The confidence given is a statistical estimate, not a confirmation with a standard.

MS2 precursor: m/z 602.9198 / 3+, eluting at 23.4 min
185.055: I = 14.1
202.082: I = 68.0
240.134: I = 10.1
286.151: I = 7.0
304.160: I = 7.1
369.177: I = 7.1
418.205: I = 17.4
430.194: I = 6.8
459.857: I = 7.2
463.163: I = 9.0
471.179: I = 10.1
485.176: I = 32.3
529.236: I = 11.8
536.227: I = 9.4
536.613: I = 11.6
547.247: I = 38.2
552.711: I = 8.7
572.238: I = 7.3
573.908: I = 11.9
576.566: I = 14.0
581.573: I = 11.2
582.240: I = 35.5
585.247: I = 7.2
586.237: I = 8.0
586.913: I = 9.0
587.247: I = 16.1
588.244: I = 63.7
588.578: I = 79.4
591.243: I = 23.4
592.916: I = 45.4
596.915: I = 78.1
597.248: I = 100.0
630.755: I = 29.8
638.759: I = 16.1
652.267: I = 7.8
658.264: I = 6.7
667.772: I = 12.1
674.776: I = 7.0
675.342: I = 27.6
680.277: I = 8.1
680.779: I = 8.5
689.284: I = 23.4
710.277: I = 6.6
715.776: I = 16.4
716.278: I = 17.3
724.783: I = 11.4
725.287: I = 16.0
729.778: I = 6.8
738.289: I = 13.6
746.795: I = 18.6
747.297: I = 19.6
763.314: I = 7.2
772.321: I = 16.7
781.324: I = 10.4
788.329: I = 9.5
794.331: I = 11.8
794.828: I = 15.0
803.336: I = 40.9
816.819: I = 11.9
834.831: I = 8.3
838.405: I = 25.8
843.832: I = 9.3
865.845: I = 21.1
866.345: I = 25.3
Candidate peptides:
1. SNLDTSSPEYKENER plus a calcium ion in place of two protons (+37.947 Da), site not determined (high)
Protein: methylcrotonoyl-CoA carboxylase (CTHT_0013320, G0S1E6) | Observed mass: 1805.738 Da
Peak annotations: 185.055 -> b(2)-NH3, 202.082 -> b(2), 286.151 -> y(2)-H2O, 304.160 -> y(2), 418.205 -> y(3), 430.194 -> b(4), 529.236 -> y(4)-H2O, 547.247 -> y(4), 573.908 -> y(14)^3, 586.237 -> y(9)-H2O^2, 596.915 -> prec-H2O^3, 597.248 -> prec-NH3^3, 630.755 -> b(11)^2, 638.759 -> y(10)^2, 675.342 -> y(5), 680.277 -> y(11)-H2O^2, 680.779 -> y(11)-H2O^2 13C, 689.284 -> y(11)^2, 738.289 -> y(12)-NH3^2, 746.795 -> y(12)^2, 747.297 -> y(12)^2 13C, 794.331 -> y(13)-H2O^2, 794.828 -> y(13)-NH3^2, 803.336 -> y(13)^2, 816.819 -> b(14)^2, 838.405 -> y(6)

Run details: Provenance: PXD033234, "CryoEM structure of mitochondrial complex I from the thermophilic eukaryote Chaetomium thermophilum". Material from Thermochaetoides thermophila was analysed. Sample conditions: material: purified mitochondrial complex I. enzyme=trypsin. Measured on Orbitrap Fusion Lumos (HCD).